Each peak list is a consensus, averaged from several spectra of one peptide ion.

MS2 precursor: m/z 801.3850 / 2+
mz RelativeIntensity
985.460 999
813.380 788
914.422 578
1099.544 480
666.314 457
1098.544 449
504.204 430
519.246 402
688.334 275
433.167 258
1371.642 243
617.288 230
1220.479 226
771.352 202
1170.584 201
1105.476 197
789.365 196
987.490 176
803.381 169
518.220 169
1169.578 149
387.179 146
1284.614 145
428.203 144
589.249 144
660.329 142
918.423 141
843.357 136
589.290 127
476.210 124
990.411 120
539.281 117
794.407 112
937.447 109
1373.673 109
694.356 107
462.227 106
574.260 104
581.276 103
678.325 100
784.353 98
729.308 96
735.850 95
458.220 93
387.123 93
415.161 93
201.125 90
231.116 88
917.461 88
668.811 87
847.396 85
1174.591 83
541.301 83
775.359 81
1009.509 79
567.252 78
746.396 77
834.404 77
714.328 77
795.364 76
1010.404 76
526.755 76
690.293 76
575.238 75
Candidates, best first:
1. MVSDALATFFGTGER (high)
PTMs: none | Theoretical neutral mass: 1600.7555 Da | Matched intensity: 66% | Stretches of unproven order: T12-R15
Peak labels: [(462.227, "y4"), (519.246, "y5"), (666.314, "y6"), (813.380, "y7"), (914.422, "y8"), (985.460, "y9"), (1098.544, "y10"), (1169.578, "y11"), (1284.614, "y12"), (1371.642, "y13"), (735.850, "y14++"), (231.116, "b2"), (433.167, "b4"), (504.204, "b5"), (617.288, "b6"), (688.334, "b7"), (789.365, "b8"), (795.364, "y7-H2O"), (415.161, "b4-H2O"), (771.352, "b8-H2O"), (918.423, "b9-H2O"), (476.210, "a5"), (589.290, "a6"), (660.329, "a7"), (387.179, "int. SDAL"), (1099.544, "y10 M+1"), (1170.584, "y11 M+1")]

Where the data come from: Sample from Zea mays. Frag. method: CID.